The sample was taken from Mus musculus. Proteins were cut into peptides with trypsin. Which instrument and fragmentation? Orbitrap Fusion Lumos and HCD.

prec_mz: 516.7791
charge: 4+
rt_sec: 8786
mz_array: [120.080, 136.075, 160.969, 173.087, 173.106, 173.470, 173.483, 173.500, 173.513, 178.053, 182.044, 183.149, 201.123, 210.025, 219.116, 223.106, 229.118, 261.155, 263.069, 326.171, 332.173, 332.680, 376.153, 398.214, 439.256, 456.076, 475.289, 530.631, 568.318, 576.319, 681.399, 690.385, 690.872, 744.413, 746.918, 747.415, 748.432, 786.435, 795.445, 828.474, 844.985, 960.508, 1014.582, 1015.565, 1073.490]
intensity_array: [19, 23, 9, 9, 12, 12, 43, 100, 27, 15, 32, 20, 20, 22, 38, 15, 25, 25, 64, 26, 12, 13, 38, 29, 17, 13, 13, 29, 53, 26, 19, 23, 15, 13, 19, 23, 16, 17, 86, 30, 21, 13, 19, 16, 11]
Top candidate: IDM(ox)VPIDLHSVFLGIHGGK
Confidence: secure
Precursor error: -0.0 ppm
Matched intensity: 53%
From protein: Interleukin-1 receptor antagonist protein (Il1rn, P25085)
Location: 72-90
Measured neutral mass: 2063.087 Da
Residues the ladder does not order: I1-D2, I6-L8, S10-V11, G14-I15, G17-K19
Matched peaks: imm(F) = 120.080; a2+ = 201.123; b2+ = 229.118; y3+ = 261.155; int DM(ox) = 263.069; int PID = 326.171; b3+ = 376.153; y4+ = 398.214; int PIDL = 439.256; y15+++ = 530.631; y6+ = 568.318; y11++ = 576.319; y7+ = 681.399; y14++ = 746.918; y14++ M+1 = 747.415; y15-H2O++ = 786.435; y15++ = 795.445; y8+ = 828.474; y16++ = 844.985; y10+ = 1014.582